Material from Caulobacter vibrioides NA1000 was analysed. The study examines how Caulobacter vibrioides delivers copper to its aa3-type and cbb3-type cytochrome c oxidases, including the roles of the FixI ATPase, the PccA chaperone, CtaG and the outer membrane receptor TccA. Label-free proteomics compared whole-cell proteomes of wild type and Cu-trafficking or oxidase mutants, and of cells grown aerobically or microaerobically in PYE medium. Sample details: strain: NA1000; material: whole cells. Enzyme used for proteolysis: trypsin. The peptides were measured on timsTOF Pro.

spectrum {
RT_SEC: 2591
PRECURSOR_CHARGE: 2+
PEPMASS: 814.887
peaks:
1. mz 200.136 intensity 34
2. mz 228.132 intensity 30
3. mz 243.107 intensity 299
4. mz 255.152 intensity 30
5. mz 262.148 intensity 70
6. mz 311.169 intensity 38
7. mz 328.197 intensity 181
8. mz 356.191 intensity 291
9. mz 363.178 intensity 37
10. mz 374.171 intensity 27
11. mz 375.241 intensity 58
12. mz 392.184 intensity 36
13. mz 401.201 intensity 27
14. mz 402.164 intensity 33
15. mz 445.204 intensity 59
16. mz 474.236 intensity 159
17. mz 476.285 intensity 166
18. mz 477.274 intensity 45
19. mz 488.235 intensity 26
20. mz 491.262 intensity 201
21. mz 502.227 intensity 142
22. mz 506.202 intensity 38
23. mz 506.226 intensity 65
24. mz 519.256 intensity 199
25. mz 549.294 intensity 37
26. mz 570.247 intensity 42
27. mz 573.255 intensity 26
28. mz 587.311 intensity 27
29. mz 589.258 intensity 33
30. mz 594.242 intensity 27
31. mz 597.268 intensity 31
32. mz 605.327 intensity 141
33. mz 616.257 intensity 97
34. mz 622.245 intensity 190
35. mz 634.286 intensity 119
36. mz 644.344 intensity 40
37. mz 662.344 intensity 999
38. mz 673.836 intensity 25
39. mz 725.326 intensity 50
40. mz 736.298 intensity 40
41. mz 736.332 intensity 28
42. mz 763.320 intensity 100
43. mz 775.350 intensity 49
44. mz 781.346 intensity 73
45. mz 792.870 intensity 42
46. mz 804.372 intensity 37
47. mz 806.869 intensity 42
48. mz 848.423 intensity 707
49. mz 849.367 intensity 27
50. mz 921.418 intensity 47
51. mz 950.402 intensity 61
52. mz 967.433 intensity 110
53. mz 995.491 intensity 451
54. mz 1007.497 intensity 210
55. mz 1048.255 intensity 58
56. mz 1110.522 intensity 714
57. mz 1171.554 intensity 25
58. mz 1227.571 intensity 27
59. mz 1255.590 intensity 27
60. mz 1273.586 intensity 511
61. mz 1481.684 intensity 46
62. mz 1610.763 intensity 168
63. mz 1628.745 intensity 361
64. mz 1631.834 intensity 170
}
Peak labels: 243.107 b3, 262.148 y2, 328.197 a4, 356.191 b4, 375.241 y3, 392.184 LYD internal, 401.201 GETI internal, 476.285 y4, 491.262 a5, 502.227 b5-17, 506.202 DFWG internal, 506.226 NLYD internal, 519.256 b5, 587.311 y5-18, 605.327 y5, 634.286 b6, 644.344 y6-18, 662.344 y6, 781.346 b7, 848.423 y7, 950.402 b8-17, 967.433 b8, 995.491 y8, 1110.522 y9, 1255.590 y10-18, 1273.586 y10
ID: GANLYDFWGETISR, secure
Theoretical neutral mass: 1627.7631 Da
Bond coverage: 10 of 13
From protein: UPF0246 protein CCNA_03496 (CCNA_03496, B8H5B6)
Position in protein: 138-151
Organism: Caulobacter vibrioides
Observed mass: 1627.759 Da
Residues whose order the peaks leave open: G1-N3, S13-R14